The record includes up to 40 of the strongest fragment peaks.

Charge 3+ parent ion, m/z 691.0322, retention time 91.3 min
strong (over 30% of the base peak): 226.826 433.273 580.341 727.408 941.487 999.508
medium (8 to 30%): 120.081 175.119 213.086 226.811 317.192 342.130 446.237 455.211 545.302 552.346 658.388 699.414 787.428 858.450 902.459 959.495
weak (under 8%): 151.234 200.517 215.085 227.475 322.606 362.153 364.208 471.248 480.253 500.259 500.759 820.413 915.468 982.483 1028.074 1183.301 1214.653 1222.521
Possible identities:
1. (tmtpro)-QFFMTLPDELVEAAR (high)
Modifications: a TMTpro tag on the N-terminus
Chemical formula: C88[13C]7H148N20[15N]2O27S
Monoisotopic mass: 2070.0781 Da
Error: -1.6 ppm
Cleavages seen: 13 of 14
Residues the ladder does not order: none
Fragment ions:
120.081,imm. F
175.119,y1
213.086,int PD
317.192,y3
342.130,int PDE
433.273,b1
446.237,y4
455.211,int LPDE
471.248,int ELVE
500.259,y9(2+)
545.302,y5
552.346,a2
580.341,b2
658.388,y6
699.414,a3
727.408,b3
787.428,y7
858.450,b4
902.459,y8
941.487,b5-H2O
959.495,b5
982.483,y9-NH3
999.508,y9

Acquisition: The protein sample was treated with trypsin for digestion. The measurements were made on Orbitrap Fusion Lumos.